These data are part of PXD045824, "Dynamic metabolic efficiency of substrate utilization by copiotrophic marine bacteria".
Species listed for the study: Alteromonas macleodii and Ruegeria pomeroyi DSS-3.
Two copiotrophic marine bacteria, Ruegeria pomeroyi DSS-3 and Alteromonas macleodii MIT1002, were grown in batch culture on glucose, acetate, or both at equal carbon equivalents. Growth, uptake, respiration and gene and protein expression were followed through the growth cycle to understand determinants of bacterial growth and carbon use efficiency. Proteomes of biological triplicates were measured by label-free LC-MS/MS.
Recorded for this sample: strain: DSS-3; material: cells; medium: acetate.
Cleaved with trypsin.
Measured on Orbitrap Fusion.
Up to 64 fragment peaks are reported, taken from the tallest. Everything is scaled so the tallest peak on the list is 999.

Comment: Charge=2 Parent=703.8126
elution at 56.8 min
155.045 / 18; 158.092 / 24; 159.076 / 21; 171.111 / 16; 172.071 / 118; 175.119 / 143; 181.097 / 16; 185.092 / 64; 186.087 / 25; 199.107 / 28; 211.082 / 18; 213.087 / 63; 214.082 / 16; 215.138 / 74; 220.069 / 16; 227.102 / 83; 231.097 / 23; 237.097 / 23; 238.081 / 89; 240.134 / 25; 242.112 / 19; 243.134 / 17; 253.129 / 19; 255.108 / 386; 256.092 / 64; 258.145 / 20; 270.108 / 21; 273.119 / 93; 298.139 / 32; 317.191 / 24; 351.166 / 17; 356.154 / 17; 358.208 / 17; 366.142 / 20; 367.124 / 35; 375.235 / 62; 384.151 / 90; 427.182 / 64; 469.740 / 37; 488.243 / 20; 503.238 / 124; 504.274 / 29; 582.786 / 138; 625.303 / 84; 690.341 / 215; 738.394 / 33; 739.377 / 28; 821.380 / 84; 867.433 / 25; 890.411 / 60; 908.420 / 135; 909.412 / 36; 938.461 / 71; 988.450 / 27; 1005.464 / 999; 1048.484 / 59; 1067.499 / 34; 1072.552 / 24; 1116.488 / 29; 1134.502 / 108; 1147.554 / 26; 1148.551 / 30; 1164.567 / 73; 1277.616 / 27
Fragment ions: y1 (175.119) | y3 (375.235) | y4 (504.274) | y6 (690.341) | y7 (821.380) | y8 (908.420) | y9 (1005.464) | y9²⁺ (503.238) | y10 (1134.502) | b2 (172.071) | b3 (273.119) | y1-NH3 (158.092) | y3-NH3 (358.208) | y10-H2O (1116.488) | b2-NH3 (155.045) | b3-H2O (255.108) | b3-NH3 (256.092) | b4-H2O (384.151) | GT internal (159.076) | PS internal (185.092) | EP-CO internal (199.107) | TE-H2O internal (213.087) | EP internal (227.102) | TE internal (231.097)
Ranked matches:
- NGTEPSMGEESIR (secure)
Calculated monoisotopic mass: 1405.6144 Da
Cleavages seen: 9 of 12
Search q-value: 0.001
Source protein: Elongation factor Tu (tuf1, Q5LMR5)
Residues: 175-187
Precursor neutral mass: 1405.611 Da
Specificity: one end was not made by the enzyme